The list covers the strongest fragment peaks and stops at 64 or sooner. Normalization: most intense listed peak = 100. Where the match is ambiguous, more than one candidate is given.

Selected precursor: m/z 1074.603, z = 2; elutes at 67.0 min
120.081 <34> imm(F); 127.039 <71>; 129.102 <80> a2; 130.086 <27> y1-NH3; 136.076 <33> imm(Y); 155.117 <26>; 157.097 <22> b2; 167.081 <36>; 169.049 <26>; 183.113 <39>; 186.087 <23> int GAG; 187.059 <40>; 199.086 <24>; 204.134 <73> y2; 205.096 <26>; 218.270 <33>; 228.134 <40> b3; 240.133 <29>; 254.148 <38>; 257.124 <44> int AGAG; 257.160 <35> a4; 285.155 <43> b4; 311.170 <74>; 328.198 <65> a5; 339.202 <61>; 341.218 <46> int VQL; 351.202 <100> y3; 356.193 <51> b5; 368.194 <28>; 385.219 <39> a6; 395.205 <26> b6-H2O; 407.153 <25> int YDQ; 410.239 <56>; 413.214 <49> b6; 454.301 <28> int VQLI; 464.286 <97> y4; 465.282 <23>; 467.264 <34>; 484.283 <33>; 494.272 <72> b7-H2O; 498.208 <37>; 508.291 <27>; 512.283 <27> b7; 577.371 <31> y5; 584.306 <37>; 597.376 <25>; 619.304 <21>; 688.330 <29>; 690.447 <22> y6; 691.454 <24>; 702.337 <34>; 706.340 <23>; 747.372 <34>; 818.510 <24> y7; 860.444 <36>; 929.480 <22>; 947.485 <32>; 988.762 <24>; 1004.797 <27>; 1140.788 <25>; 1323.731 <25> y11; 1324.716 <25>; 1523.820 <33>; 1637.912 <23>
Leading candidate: GVAGAGVLSIYDQVQLILFGK
Confidence: confident
Monoisotopic mass: 2147.1990 Da
Bonds covered: 13 of 20
Neutral mass: 2147.191 Da
Order taken from the database: G1-V2, L8-I10, Y11-V14, G20-K21

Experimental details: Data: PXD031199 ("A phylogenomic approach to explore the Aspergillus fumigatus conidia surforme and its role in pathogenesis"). Experimental condition: material: conidial surface peptides (trypsin shaving); medium: potato dextrose agar. Proteins were proteolysed with trypsin. Spectrometer: Q Exactive HF.